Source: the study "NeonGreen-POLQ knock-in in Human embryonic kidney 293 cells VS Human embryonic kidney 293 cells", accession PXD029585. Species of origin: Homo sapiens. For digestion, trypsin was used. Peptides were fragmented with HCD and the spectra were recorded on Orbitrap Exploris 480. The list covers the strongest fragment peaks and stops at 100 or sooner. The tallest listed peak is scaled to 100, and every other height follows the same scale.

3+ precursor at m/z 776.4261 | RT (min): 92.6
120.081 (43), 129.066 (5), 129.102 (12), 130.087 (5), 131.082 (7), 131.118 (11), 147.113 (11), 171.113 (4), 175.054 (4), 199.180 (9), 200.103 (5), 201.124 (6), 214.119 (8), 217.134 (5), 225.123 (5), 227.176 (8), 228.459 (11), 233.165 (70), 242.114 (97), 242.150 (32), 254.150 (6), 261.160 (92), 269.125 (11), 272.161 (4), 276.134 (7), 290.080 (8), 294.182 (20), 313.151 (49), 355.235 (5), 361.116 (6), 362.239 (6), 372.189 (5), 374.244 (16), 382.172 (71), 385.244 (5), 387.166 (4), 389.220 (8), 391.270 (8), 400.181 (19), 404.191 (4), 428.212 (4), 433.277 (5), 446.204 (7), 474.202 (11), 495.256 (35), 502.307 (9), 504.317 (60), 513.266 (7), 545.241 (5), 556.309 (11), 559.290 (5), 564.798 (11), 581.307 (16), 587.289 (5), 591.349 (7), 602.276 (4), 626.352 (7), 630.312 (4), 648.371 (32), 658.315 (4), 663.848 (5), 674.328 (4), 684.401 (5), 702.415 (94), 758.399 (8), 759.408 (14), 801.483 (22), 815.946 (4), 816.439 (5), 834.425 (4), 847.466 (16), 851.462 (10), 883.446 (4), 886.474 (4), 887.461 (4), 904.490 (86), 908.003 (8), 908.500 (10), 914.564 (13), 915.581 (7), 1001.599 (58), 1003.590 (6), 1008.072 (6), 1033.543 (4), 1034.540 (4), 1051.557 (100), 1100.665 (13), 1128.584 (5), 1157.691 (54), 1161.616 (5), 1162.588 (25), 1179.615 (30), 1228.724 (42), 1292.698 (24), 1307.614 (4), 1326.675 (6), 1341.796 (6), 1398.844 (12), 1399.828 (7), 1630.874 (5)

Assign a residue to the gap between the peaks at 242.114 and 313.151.
The residue matching the gap of 71.037 is alanine (A), residue mass 71.037.

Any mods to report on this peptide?
Yes, it has acetylation on the N-terminus.

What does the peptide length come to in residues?
The peptide is 24 residues long.

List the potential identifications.
(ac)-AQASLLACEGLAGVSLVPTAASKK
Match confidence: 0.99
Lower-ranked matches: nothing close

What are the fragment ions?
AG internal (129.066) | y1-H2O (129.102) | y1-NH3 (130.087) | y1 (147.113) | GL internal (171.113) | AC internal (175.054) | LL-CO internal (199.180) | QA internal (200.103) | SL internal (201.124) | a2 (214.119) | LL internal (227.176) | b2 (242.114) | GLA internal (242.150) | ASL-H2O internal (254.150) | ASL internal (272.161) | CEG internal (290.080) | y6-H2O++ (294.182) | b3 (313.151) | ACEG internal (361.116) | y3 (362.239) | a4 (372.189) | b4-H2O (382.172) | ASLL internal (385.244) | b4 (400.181) | PTAAS internal (428.212) | y4 (433.277) | b5-H2O (495.256) | y5 (504.317) | b5 (513.266) | PTAASK internal (556.309) | b6 (626.352) | y7-H2O (684.401) | y7 (702.415) | y8 (801.483) | y17++ (815.946) | y18++ (851.462) | y19++ (908.003) | y19++ 13C (908.500) | y9 (914.564) | y10 (1001.599) | y21++ (1008.072) | y11 (1100.665) | y12 (1157.691) | y13 (1228.724) | b14 (1326.675) | y14 (1341.796) | y15 (1398.844) | y17 (1630.874)

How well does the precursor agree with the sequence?
m/z (calc) = 776.4262; error = -0.1 ppm.

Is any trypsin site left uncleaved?
Missed after K23; count 1.

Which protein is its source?
Zinc finger protein 740 (ZNF740, Q8NDX6), residues 2 to 25.

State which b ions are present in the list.
b2, b3, b4, b5, b6 and b14.